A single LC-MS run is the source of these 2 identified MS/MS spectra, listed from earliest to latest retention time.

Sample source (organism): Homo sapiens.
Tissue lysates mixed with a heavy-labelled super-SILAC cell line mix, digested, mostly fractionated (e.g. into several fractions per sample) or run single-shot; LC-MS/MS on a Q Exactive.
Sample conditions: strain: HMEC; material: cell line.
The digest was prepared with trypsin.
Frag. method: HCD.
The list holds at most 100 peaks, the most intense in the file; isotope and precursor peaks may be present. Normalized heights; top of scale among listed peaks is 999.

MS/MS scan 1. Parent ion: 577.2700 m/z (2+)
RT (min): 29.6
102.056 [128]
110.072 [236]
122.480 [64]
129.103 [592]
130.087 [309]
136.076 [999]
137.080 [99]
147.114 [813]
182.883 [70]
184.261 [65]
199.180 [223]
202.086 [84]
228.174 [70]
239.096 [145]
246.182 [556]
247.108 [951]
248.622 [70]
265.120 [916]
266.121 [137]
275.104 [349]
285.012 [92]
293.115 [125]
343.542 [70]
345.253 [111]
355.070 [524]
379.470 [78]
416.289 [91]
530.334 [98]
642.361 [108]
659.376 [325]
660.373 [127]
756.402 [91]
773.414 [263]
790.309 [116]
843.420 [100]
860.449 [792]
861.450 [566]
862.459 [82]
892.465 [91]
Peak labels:
147.114 → y(1) +K
246.182 → y(2) +V
345.253 → y(3) +V
416.289 → y(4) +A
530.334 → y(5) +N
659.376 → y(6) +E
773.414 → y(7) +N
860.449 → y(8) +S
293.115 → b(2) +EY
129.103 → y(1)-18
130.087 → y(1)-17
228.174 → y(2)-18
756.402 → y(7)-17
843.420 → y(8)-17
275.104 → b(2)-18
790.309 → b(7)-18
102.056 → a(1)
265.120 → a(2)
136.076 → imm(Y)
137.080 → imm(Y) iso1
266.121 → a(2) iso1
861.450 → y(8) iso1
862.459 → y(8) iso2
Best match: EYSNENAVVK isolated at M+1 (0.90)
Organism: Homo sapiens

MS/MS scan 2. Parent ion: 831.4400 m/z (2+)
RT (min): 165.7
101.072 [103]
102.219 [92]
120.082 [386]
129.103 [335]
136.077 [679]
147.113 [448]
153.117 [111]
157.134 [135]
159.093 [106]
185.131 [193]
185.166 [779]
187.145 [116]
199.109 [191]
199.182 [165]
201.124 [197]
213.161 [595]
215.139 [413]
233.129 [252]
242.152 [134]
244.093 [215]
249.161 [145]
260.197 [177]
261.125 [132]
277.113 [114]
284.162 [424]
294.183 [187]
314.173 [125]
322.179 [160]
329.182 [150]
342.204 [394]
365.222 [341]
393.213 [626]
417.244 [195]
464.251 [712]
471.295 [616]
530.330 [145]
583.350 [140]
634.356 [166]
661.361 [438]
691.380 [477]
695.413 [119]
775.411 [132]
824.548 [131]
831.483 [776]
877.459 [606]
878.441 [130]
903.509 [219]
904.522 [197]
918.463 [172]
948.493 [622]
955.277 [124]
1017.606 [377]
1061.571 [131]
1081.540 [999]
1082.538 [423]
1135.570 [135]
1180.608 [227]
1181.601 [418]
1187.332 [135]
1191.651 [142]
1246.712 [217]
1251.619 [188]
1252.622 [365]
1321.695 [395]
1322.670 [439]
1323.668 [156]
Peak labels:
147.113 → y(1) +K
417.244 → y(4) +AQA
530.330 → y(5) +L
661.361 → y(6) +M
918.463 → y(8) +QE
1081.540 → y(9) +Y
1180.608 → y(10) +V
1251.619 → y(11) +A
1322.670 → y(12) +A
129.103 → y(1)-18
201.124 → y(2)-17
329.182 → y(3)-17
322.179 → b(3)-18
393.213 → b(4)-18
464.251 → b(5)-18
199.109 → a(2)
242.152 → AAV internal
101.072 → imm(Q)
136.077 → imm(Y)
1082.538 → y(9) iso1
1323.668 → y(12) iso1
Best match: EPLAAVYQEMLAQAK (0.90)
Organism: Homo sapiens